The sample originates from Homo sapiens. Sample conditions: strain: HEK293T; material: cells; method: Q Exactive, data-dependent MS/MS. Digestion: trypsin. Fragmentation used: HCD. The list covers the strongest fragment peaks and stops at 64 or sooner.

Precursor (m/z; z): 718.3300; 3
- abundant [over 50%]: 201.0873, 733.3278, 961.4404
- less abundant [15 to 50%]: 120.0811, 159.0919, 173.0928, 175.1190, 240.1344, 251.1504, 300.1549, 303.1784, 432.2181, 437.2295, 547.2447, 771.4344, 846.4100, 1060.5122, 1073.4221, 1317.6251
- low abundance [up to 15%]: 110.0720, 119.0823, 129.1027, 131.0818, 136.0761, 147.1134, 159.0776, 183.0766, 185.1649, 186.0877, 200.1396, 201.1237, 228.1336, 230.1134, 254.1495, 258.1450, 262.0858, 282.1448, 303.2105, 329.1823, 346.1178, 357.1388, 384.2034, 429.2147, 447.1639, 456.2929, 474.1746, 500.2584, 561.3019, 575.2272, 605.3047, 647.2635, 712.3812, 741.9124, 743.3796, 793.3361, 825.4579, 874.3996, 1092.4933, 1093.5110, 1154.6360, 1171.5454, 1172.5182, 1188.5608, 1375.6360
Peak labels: 120.08 F immonium; 159.09 W immonium; 173.09 a2; 175.12 y1; 183.08 b2-H2O; 186.09 internal-GQ; 200.14 internal-QV-CO; 201.09 b2; 228.13 internal-QV; 262.09 internal-TC(+57.02); 282.14 b3-H2O; 300.15 b3; 303.18 y2; 346.12 internal-C(+57.02)GQ; 429.21 b4-H2O; 432.22 y3; 447.16 internal-TC(+57.02)GQ; 474.17 internal-C(+57.02)GQQ; 500.26 b5-H2O; 547.24 y4; 733.33 y5; 846.41 y6; 961.44 y7; 1060.51 y8; 1092.49 b10; 1171.55 y9-NH3; 1188.56 y9
Likeliest peptide: EAVFATC(+57.02)GQQVDIWDEQR via the M+1 peak - probable
Theoretical neutral mass: 2150.9691 Da; Explained intensity: 65%; Protein: DDB1- and CUL4-associated factor 13 (DCAF13, Q9NV06); Protein's organism: Homo sapiens; Order not fixed by the main ion series: E1-A2, F4-Q9